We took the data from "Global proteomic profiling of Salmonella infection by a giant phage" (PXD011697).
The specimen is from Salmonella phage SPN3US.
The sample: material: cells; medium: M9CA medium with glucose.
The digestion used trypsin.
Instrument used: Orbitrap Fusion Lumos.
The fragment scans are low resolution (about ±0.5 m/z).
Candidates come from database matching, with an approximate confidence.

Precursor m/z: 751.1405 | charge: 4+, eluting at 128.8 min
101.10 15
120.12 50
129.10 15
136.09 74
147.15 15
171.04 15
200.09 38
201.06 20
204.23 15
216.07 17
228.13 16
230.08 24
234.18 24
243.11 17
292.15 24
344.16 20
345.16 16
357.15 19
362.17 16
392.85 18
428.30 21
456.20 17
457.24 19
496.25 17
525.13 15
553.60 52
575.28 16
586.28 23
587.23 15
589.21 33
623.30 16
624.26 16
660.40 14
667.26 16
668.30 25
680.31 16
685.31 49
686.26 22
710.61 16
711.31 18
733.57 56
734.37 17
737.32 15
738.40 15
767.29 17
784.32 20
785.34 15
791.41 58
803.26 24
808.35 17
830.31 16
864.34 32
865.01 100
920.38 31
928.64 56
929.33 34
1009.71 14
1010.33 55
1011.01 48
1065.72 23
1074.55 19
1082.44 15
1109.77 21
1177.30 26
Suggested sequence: TQNLEVVAQYQFDFGLRPAISYVQSK - 99%
Mass error: -0.5 ppm
Bond coverage: 16 of 25
Ions assigned:
147.15 → y1
234.18 → y2
362.17 → y3
711.31 → y6
733.57 → y13^2
791.41 → y14^2
864.34 → y15^2
928.64 → y16^2
1010.33 → y17^2
1074.55 → y18^2
1109.77 → y19^2
230.08 → b2
344.16 → b3
457.24 → b4
586.28 → b5
685.31 → b6
784.32 → b7
129.10 → y1-H2O
216.07 → y2-H2O
667.26 → b6-H2O
767.29 → b7-NH3 or y20-H2O^3
120.12 → immonium F
136.09 → immonium Y
686.26 → b6 13C